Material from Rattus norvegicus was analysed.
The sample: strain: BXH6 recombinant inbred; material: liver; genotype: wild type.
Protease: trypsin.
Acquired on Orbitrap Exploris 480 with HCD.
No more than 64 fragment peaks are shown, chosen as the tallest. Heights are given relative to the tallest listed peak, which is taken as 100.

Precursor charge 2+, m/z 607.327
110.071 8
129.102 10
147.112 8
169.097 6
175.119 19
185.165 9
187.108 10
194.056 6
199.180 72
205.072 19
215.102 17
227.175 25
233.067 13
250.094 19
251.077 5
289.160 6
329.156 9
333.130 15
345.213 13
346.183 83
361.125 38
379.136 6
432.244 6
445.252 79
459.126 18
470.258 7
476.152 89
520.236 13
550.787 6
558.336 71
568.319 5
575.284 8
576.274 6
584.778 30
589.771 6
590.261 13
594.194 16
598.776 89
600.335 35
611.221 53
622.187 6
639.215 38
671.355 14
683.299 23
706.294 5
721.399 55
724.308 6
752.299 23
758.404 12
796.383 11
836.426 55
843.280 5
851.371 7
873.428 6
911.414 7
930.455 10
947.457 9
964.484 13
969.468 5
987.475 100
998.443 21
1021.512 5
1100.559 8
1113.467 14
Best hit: LLGGDSAPASPTK
Assignment confidence: almost certain
Modifications: none
Molecular formula: C52H88N14O19
Bonds covered: 9 of 12
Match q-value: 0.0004
Fragment assignments:
129.102	y1-H2O
147.112	y1
199.180	a2
227.175	b2
345.213	y3
432.244	y4
550.787	y12^2
600.335	y6
758.404	y8
873.428	y9
930.455	y10
969.468	y11-H2O
987.475	y11
1100.559	y12